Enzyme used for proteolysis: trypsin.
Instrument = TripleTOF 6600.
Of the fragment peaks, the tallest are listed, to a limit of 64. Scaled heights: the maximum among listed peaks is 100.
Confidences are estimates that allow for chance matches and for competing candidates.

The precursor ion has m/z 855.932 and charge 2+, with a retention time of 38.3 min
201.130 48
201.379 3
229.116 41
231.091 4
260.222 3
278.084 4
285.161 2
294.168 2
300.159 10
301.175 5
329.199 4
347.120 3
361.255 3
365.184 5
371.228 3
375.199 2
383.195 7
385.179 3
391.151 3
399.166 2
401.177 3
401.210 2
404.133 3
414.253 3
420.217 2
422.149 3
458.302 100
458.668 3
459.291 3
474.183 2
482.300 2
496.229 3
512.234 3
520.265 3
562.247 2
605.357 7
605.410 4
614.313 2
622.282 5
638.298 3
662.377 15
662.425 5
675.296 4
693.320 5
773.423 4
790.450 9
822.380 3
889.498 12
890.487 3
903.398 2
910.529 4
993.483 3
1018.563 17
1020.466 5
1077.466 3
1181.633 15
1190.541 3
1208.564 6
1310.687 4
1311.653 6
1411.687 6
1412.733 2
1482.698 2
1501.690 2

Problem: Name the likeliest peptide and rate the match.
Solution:
#1 DLATEYEVQGFPTLK 0.99

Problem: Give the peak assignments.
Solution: a2 = 201.130 | b2 = 229.116 | internal VQG = 285.161 | b3 = 300.159 | y3 = 361.255 | b4-H2O = 383.195 | b4 = 401.210 | y4 = 458.302 | b5-H2O = 512.234 | y5 = 605.357 | y6 = 662.377 | b6-H2O = 675.296 | b6 = 693.320 | y7-NH3 = 773.423 | y7 = 790.450 | b7 = 822.380 | y8 = 889.498 | y8 isotope = 890.487 | b8-H2O = 903.398 | y9 = 1018.563 | y10 = 1181.633 | y11 = 1310.687 | y12 = 1411.687 | y13 = 1482.698